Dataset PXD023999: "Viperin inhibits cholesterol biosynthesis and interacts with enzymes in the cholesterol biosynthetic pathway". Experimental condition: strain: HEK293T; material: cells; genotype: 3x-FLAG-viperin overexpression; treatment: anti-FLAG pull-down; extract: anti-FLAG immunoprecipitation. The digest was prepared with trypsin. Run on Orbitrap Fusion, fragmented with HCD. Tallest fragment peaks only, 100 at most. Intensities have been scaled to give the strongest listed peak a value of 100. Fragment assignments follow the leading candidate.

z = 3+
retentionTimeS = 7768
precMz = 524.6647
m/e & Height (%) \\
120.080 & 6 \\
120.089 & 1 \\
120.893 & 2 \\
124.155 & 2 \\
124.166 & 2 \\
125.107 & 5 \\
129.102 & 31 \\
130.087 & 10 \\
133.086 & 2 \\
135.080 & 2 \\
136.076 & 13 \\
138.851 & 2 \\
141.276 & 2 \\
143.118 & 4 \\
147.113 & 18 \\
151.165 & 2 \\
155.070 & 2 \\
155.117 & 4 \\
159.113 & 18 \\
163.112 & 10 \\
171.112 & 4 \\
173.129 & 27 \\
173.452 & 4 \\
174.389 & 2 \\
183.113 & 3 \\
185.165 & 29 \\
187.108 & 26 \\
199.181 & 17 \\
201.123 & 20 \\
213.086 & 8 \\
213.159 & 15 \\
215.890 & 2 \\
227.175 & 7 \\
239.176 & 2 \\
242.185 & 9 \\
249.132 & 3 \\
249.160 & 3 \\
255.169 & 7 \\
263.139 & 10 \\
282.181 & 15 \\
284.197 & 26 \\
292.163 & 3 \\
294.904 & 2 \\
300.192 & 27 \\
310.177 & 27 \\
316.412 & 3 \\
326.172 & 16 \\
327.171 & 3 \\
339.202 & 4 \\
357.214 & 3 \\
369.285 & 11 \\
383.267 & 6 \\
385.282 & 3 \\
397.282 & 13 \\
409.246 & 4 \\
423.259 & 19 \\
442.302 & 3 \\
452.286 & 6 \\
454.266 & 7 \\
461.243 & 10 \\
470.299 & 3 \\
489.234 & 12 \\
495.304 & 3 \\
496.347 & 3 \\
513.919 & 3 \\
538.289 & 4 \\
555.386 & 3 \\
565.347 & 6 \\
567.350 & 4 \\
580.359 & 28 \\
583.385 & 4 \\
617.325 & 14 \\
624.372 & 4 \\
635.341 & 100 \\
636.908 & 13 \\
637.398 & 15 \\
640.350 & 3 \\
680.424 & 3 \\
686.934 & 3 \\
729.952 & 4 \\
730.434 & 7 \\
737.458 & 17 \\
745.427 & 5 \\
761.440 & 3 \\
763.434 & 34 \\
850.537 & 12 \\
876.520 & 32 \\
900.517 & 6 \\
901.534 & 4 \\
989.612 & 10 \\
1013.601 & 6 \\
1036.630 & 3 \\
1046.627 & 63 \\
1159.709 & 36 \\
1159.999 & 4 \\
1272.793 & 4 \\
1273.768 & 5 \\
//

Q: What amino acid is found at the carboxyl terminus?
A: Lysine, written K.

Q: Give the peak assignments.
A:
147.113: y1
310.177: y2
423.259: y3
538.289: y4
635.341: y5
763.434: y6
876.520: y7
989.612: y8
495.304: y8++
1046.627: y9
1159.709: y10
580.359: y10++
1272.793: y11
729.952: y13++
201.123: b2
300.192: b3
583.385: b6
129.102: y1-H2O
130.087: y1-NH3
292.163: y2-H2O
617.325: y5-H2O
745.427: y6-H2O
183.113: b2-H2O
282.181: b3-H2O
173.129: a2
555.386: a6
143.118: int(LG-CO)
159.113: int(SV-CO)
171.112: int(LG)
185.165: int(VI-CO)
187.108: int(SV)
199.181: int(IL-CO)
213.086: int(PD)
213.159: int(VI)
227.175: int(IL)
242.185: int(LK)
284.197: int(ILG)
326.172: int(PDL)
383.267: int(VILG)
397.282: int(ILGL)
454.266: int(LKPD)
489.234: int(PDLY)
136.076: imm(Y)

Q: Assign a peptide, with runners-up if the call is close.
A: LSVILGLLKPDLYK
Est. probability: 0.99
Lower-ranked matches: none found

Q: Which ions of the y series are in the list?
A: y1, y2, y3, y4, y5, y6, y7, y8, y9, y10, y11 and y13.